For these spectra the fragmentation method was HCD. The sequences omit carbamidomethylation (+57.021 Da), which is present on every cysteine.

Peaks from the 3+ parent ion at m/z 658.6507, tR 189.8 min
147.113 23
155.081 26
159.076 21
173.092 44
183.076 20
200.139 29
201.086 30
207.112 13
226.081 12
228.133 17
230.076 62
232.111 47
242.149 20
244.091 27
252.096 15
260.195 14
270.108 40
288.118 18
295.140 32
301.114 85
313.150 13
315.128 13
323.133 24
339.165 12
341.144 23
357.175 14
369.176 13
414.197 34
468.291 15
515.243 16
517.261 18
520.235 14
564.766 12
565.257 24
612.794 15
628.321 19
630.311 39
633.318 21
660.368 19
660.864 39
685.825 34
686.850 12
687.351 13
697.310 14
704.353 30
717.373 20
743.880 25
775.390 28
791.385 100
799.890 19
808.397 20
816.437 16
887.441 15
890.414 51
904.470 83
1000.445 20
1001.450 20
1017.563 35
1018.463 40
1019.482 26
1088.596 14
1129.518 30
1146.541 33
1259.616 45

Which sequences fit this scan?
1. EASAENILQQDFCHAIK, 0.99

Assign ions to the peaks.
147.11	y1
173.09	a2
183.08	b2-H2O
201.09	b2
260.20	y2
270.11	b3-H2O
288.12	b3
315.13	internal-AEN
339.17	internal-ENI-H2O
341.14	b4-H2O
357.18	internal-ENI
468.29	y4
564.77	y9-H2O++
565.26	y9-NH3++
628.32	y5
630.31	y10++
686.85	y11++
687.35	y11++ iso1
697.31	b7-H2O
743.88	y12++
775.39	y6
799.89	y13-NH3++
808.40	y13++
890.41	y7
1001.45	y8-NH3
1146.54	y9
1259.62	y10

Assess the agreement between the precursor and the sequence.
Error -0.5 ppm vs. calculated m/z 658.6510.